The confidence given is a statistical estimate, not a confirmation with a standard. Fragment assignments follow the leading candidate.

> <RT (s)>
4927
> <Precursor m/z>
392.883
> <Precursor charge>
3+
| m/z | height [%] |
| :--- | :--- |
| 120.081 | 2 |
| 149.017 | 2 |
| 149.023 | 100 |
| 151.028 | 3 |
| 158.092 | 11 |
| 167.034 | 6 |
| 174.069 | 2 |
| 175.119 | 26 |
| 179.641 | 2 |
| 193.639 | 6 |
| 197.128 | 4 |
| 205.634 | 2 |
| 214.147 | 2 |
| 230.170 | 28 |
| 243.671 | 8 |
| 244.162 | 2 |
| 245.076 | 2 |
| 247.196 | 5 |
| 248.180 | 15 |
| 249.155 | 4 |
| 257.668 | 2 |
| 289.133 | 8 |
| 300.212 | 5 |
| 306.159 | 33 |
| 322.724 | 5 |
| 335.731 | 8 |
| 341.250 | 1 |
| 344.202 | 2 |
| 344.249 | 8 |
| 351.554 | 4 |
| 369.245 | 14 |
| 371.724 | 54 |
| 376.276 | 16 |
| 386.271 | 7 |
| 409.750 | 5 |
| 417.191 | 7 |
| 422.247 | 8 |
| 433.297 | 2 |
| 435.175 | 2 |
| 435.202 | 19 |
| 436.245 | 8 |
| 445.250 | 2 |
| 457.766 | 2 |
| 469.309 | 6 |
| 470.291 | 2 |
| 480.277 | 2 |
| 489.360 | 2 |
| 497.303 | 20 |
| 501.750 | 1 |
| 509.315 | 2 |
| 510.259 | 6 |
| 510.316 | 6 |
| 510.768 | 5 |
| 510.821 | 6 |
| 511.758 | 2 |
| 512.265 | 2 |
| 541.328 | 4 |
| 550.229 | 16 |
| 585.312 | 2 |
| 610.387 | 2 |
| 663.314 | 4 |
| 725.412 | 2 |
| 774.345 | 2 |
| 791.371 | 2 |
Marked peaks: 158.092 y1-NH3, 175.119 y1, 193.639 b1 2+, 230.170 whole tag, 245.076 int DE, 249.155 b2-NH3 2+, 257.668 b2 2+, 289.133 y2-NH3, 306.159 y2, 371.724 b4 2+, 386.271 b1, 417.191 y3-H2O, 435.202 y3, 436.245 b5 2+, 497.303 b2-NH3, 550.229 y4, 610.387 b3-NH3, 663.314 y5, 725.412 b4-NH3, 774.345 y6-NH3, 791.371 y6
Peptide call: [TMT6plex]-RQLDEMR (confidence 99%)
Modified residues: a TMT 6/10/11-plex tag on the N-terminus
Formula: C45[13C]4H86N15[15N]O15S
Backbone bonds with an ion: 6 of 6
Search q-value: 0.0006
Species: Homo sapiens
Neutral mass: 1175.627 Da
Order taken from the database: none

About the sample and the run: The sample was prepared from Homo sapiens. The sample: material: lung tissue; clinical group: never-smoker lung adenocarcinoma without EGFR or ALK alteration; extract: tryptic peptides, high-pH reversed-phase fraction, global proteome; fraction: 23. Digest: trypsin. Instrument and fragmentation method: Q Exactive, HCD.